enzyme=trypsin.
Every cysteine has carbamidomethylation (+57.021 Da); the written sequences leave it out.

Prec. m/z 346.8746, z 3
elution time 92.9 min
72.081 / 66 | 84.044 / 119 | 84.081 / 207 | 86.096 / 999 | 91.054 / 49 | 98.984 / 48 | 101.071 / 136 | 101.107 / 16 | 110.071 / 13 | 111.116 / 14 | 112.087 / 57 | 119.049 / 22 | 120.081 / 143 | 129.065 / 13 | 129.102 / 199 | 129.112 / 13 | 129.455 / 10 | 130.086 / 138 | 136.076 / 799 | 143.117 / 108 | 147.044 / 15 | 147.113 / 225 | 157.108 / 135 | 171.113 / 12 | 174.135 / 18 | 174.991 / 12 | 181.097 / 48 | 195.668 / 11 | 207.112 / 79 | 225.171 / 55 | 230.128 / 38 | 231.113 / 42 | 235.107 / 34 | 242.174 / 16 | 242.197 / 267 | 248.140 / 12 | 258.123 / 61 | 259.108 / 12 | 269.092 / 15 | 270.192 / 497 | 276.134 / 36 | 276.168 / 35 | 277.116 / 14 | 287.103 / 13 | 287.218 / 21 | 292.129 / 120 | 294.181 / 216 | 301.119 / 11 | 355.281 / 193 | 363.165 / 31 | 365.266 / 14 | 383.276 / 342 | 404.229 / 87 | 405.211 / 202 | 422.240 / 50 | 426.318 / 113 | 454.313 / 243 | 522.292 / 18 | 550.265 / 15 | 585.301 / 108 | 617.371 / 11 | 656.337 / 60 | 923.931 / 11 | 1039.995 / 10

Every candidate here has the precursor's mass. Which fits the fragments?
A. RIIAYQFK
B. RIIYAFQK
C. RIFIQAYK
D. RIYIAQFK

RIIAYQFK, choice A.

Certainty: high
Annotated peaks:
84.044,immonium Q-NH3
84.081,immonium K-NH3
86.096,immonium L/I
101.071,immonium Q
101.107,immonium K
112.087,immonium R-NH3
120.081,immonium F
129.102,y(1)-H2O+
129.112,a(1)+
130.086,y(1)-NH3+
136.076,immonium Y
147.113,y(1)+
207.112,int AY-CO
235.107,int AY
242.197,a(2)+
248.140,int QF-CO
270.192,b(2)+
276.134,int QF
276.168,y(2)-H2O+
292.129,int YQ
294.181,y(2)+
355.281,a(3)+
363.165,int AYQ
365.266,b(3)-H2O+
383.276,b(3)+
404.229,y(3)-H2O+
405.211,y(3)-NH3+
422.240,y(3)+
426.318,a(4)+
454.313,b(4)+
585.301,y(4)+
617.371,b(5)+
656.337,y(5)+